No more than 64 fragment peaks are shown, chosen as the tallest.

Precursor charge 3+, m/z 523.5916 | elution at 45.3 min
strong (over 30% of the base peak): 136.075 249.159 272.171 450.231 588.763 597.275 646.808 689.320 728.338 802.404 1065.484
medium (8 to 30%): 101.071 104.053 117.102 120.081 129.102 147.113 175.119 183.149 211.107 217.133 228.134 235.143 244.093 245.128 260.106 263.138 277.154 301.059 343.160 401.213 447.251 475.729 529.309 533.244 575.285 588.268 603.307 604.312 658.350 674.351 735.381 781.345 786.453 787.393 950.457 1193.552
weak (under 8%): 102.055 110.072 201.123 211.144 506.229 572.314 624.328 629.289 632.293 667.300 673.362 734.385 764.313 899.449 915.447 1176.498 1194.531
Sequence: IYVQDYEEKEPR
P(correct): 0.99
Modified residues: none
Calculated mass: 1567.7518 Da
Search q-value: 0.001
From protein: Guanosine nucleotide diphosphate dissociation inhibitor (AXG93_4620s1770, A0A176VYM0)
Organism: Marchantia polymorpha
Neutral mass: 1567.753 Da
Cleavage: one end was not made by the enzyme
Stretches of unproven order: none
Peak labels: Q immonium (101.07), E immonium (102.06), Y immonium (136.08), y1 (175.12), int(VQ) (228.13), int(YV-CO) (235.14), int(QD) (244.09), a2 (249.16), int(YV) (263.14), y2 (272.17), b2 (277.15), int(VQD) (343.16), y3 (401.21), y7++ (475.73), y4 (529.31), y8++ (533.24), y9-H2O++ (588.27), y9-NH3++ (588.76), y9++ (597.28), y10++ (646.81), y5 (658.35), y11++ (728.34), y6 (787.39), y7 (950.46), y8 (1065.48)

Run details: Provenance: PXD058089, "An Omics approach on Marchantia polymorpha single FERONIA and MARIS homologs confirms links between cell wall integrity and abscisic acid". Sample origin: Marchantia polymorpha. Conditions of this sample: run type: fraction series; material: thallus with rhizoids; pooled conditions: Tak-1, Tak-2, Mpfer-1, Mpmri-1; extract: strong cation exchange fractionation; fraction: SCX fraction 8. enzyme=trypsin. For these measurements the instrument was Q Exactive Plus and fragmentation was done by HCD.